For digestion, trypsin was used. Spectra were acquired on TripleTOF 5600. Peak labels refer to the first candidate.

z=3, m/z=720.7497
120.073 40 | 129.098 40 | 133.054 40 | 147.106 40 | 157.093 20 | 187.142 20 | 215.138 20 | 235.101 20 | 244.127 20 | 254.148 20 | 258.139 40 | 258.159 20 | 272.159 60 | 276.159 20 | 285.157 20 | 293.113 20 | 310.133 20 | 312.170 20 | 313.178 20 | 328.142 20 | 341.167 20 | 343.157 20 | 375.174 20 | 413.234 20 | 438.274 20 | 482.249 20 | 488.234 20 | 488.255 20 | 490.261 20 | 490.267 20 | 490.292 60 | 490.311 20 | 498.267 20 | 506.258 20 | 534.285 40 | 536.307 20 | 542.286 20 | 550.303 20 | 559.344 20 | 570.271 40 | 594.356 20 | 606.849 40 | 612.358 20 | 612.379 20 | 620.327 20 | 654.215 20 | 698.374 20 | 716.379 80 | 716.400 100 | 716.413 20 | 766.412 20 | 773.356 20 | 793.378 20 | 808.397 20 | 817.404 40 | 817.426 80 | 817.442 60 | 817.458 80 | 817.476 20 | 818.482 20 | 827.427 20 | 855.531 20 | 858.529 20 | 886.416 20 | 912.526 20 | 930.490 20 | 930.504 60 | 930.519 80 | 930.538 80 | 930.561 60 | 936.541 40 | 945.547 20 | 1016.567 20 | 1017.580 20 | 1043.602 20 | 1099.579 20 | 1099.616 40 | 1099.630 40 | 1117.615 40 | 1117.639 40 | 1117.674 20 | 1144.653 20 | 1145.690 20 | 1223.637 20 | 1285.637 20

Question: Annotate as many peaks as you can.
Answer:
y2	276.159
y4	490.292
y6	716.379
y7	817.426
y8	930.519
y9	1043.602
y10	1144.653
b3	272.159
b5	506.258
b9	945.547
b10	1016.567
b11	1117.615
y6-H2O	698.374
b3-H2O	254.148
b5-H2O	488.255
b11-H2O	1099.616
b11-H2O++	550.303
b12-H2O++	606.849

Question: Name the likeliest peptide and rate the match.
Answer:
- SAISFKPTLATILTPETLEK: 99%

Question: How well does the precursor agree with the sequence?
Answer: Expected m/z 720.7436; deviation +8.5 ppm.

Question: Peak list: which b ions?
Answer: b3, b5, b9, b10 and b11.